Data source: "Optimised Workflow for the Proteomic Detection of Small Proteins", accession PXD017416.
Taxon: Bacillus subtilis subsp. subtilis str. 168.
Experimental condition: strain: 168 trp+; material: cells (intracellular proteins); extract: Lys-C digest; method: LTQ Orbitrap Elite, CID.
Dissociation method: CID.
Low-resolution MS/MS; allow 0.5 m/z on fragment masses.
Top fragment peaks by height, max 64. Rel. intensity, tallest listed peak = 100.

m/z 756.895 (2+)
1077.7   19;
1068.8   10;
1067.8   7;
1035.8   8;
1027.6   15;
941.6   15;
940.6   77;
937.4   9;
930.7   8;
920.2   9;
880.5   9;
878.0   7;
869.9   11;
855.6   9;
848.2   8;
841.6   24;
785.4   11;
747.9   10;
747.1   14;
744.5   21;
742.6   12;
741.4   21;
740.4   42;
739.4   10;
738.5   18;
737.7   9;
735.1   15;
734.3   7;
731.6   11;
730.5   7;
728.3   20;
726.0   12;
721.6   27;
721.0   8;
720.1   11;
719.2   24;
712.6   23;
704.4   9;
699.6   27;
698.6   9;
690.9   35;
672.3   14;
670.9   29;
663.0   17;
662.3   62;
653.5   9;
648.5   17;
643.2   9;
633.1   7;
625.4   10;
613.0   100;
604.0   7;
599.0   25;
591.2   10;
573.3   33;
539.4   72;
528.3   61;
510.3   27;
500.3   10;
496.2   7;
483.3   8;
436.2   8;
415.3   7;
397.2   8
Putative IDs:
1. DRDVIEIVHFVGGG: almost certain, 99%
Molecular formula: C67H105N19O21
Share of listed intensity explained: 45%
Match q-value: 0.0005
Protein: Sulfur carrier protein ThiS (thiS, O31617)
Protein's organism: Bacillus subtilis
Observed mass: 1511.775 Da
Termini: one end was not made by the enzyme
Order not fixed by the main ion series: R2-V4, I5-E6
Assignments: 436.2: y5, 539.4: b9++, 573.3: y6, 613.0: b10++, 662.3: b11++, 672.3: y7, 690.9: b12++, 699.6: y13++, 728.3: b6, 747.9: precursor-H2O++, 785.4: y8, 841.6: b7, 940.6: b8, 941.6: b8 iso1, 1027.6: y10, 1077.7: b9